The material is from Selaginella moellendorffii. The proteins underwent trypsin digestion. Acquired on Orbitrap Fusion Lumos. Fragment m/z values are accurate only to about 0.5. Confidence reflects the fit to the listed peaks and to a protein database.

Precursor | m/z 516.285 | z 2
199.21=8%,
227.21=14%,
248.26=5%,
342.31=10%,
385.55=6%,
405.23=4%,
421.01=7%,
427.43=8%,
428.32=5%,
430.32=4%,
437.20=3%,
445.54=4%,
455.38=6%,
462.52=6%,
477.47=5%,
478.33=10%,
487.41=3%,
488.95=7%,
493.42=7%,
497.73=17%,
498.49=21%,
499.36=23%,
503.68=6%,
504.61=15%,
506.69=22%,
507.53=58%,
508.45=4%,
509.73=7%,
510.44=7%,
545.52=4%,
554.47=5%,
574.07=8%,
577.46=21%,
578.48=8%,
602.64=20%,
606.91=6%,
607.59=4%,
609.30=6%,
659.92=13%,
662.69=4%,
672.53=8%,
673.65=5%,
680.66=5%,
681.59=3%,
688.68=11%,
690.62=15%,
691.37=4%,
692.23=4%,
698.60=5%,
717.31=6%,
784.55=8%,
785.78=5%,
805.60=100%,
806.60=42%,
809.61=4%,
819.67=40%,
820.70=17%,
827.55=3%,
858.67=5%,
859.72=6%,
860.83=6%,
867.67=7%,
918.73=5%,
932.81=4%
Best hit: LLDIVDDTK (confidence 0.99)
Calculated mass: 1030.5546 Da | Intensity explained: 46% | Bonds covered: 6 of 8 | Precursor neutral mass: 1030.555 Da | Residues the ladder does not order: T8-K9
Annotated peaks: 199.21: a2+ | 227.21: b2+ | 248.26: y2+ | 342.31: b3+ | 455.38: b4+ | 478.33: y4+ | 507.53: prec-H2O++ | 554.47: b5+ | 577.46: y5+ | 578.48: y5+ isotope | 672.53: y6-H2O+ | 690.62: y6+ | 784.55: b7+ | 805.60: y7+ | 806.60: y7+ isotope | 867.67: b8-H2O+ | 918.73: y8+